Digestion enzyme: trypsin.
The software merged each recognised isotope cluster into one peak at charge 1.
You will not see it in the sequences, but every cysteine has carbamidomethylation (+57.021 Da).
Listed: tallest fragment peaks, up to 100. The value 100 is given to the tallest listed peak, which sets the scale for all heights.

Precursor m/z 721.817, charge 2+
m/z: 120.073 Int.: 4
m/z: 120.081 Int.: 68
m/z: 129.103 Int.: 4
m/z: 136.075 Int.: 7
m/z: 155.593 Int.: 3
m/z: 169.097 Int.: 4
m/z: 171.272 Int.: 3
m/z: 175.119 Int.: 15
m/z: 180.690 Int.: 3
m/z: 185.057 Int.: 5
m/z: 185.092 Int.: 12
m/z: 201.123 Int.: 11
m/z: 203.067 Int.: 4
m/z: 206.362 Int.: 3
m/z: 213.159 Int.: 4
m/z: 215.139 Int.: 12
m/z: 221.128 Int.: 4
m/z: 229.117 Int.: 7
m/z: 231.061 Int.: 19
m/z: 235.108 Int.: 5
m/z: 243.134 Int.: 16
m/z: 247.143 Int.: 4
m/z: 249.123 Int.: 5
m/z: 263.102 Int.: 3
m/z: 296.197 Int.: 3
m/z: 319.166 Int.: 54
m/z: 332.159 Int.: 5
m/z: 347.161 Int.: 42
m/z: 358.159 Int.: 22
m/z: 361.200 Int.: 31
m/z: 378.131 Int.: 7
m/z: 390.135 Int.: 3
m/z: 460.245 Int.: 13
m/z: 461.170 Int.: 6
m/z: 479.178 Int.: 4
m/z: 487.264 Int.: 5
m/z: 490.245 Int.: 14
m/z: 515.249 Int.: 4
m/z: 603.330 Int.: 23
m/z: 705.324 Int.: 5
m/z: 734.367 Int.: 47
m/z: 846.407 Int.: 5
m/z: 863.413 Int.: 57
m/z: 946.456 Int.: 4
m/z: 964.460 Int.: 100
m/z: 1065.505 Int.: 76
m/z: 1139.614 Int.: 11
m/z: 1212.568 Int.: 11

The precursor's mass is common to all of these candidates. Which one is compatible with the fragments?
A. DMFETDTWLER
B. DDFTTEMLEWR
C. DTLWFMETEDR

Answer: B (DDFTTEMLEWR). Count of matched b and y ions: 2 for A, 12 for B and 1 for C.

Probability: 0.99
Ion assignments: 120.081 immonium F; 175.119 y1; 203.067 a2; 215.139 internal-LE-CO; 221.128 internal-FT-CO; 231.061 b2; 235.108 internal-DF-CO; 243.134 internal-LE; 249.123 internal-FT; 263.102 internal-DF; 361.200 y2; 378.131 b3; 461.170 b4-H2O; 479.178 b4; 490.245 y3; 603.330 y4; 734.367 y5; 863.413 y6; 946.456 y7-H2O; 964.460 y7; 1065.505 y8; 1212.568 y9